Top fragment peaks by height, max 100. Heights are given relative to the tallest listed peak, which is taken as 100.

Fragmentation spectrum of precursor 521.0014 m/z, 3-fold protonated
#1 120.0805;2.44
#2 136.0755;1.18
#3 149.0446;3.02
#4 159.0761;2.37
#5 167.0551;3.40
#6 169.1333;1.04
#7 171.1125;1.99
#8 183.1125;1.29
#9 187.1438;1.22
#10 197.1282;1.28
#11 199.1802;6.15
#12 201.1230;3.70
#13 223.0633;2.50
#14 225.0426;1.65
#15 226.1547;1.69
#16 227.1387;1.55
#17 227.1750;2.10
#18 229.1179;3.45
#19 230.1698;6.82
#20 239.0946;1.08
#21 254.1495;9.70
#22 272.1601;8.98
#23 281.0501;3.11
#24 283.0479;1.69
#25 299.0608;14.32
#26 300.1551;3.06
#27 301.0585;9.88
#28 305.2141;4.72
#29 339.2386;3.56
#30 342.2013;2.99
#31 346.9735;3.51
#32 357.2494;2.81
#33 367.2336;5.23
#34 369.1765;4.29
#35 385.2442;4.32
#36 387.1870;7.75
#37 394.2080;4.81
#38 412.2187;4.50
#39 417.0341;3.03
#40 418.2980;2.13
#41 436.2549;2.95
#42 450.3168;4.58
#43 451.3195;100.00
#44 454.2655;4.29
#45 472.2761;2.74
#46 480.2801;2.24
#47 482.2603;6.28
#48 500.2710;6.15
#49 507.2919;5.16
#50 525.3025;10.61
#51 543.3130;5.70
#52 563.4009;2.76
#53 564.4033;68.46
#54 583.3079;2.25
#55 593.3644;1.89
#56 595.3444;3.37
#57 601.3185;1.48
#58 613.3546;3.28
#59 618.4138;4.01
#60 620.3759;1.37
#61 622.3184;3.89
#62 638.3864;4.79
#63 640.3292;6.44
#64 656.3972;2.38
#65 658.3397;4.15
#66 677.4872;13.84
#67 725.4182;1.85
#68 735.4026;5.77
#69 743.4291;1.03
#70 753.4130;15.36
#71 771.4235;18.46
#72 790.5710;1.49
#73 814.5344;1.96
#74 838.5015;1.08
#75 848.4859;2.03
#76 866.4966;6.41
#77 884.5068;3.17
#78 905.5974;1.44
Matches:
- LGTLSALDILIK[TMTpro], 0.99
Formula: C66[13C]7H130N14[15N]2O20
Mass error: +0.1 ppm
Intensity explained: 68%
Cleavages seen: 10 of 11
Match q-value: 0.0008
Protein match: Cullin-associated NEDD8-dissociated protein 1 (Cand1, Q6ZQ38)
Neutral mass: 1559.982 Da
Residues whose order the peaks leave open: L1-G2
Peak labels: 159.08 [internal GT] | 171.11 [b2] | 183.11 [internal LS-H2O] | 199.18 [internal IL-CO] | 201.12 [internal LS] | 227.18 [internal IL] | 229.12 [internal LD] | 254.15 [b3-H2O] | 272.16 [b3] | 300.16 [internal ALD] | 305.21 [intact tag] | 342.20 [internal LDI] | 357.25 [a4] | 367.23 [b4-H2O] | 385.24 [b4] | 387.19 [internal SALD] | 451.32 [y1] | 454.27 [b5-H2O] | 472.28 [b5] | 525.30 [b6-H2O] | 543.31 [b6] | 564.40 [y2] | 638.39 [b7-H2O] | 656.40 [b7] | 677.49 [y3] | 743.43 [a8] | 753.41 [b8-H2O] | 771.42 [b8] | 790.57 [y4] | 866.50 [b9-H2O] | 884.51 [b9] | 905.60 [y5]

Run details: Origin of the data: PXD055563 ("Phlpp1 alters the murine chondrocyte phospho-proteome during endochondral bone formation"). Source species: Mus musculus. Sample conditions: material: chondrocytes; extract: total protein (unenriched); fraction: 03. Proteins were proteolysed with trypsin. Spectra from Orbitrap Fusion Lumos.